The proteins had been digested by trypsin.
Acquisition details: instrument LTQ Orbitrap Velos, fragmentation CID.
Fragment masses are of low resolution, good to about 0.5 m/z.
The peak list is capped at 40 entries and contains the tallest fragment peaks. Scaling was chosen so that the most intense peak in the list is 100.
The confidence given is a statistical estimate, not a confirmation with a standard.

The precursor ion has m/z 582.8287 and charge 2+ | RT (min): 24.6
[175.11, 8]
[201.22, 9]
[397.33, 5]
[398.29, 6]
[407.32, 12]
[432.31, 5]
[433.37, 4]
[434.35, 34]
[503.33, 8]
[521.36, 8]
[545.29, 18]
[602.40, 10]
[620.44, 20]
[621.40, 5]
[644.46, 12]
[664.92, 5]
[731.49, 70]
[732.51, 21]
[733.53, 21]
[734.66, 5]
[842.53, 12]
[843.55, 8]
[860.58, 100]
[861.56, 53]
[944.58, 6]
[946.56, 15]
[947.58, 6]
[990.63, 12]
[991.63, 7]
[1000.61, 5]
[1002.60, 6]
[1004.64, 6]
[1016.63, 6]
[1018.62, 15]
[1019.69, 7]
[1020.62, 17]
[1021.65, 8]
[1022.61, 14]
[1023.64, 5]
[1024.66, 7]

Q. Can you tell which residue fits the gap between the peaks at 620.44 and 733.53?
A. The gap comes to 113.09. The residue that fits is leucine or isoleucine (L/I), residue mass 113.08.

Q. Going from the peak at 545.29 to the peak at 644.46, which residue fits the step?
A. Observed difference: 99.17. Matching residue: valine (V). Residue mass: 99.07.

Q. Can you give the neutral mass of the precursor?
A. Evaluating 2 × (m/z − 1.00728) gives 1163.643 Da.

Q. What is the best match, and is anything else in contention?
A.
- (itraq8)-ESVIQER, probability 99%

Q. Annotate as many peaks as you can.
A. y1 175.11; y3 432.31; b1 434.35; b2-H2O 503.33; b2 521.36; y4 545.29; b3-H2O 602.40; b3 620.44; b3 isotope 621.40; y5 644.46; y6 731.49; y6 isotope 732.51; b4 733.53; b4 isotope 734.66; b6 990.63; b6 isotope 991.63

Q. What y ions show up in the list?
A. y1, y3, y4, y5 and y6.

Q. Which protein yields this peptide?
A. DNA-directed RNA polymerase III subunit RPC3 (Polr3c, Q5XIL3, Rattus norvegicus), residues 350 to 356 (shared; other genes: 1).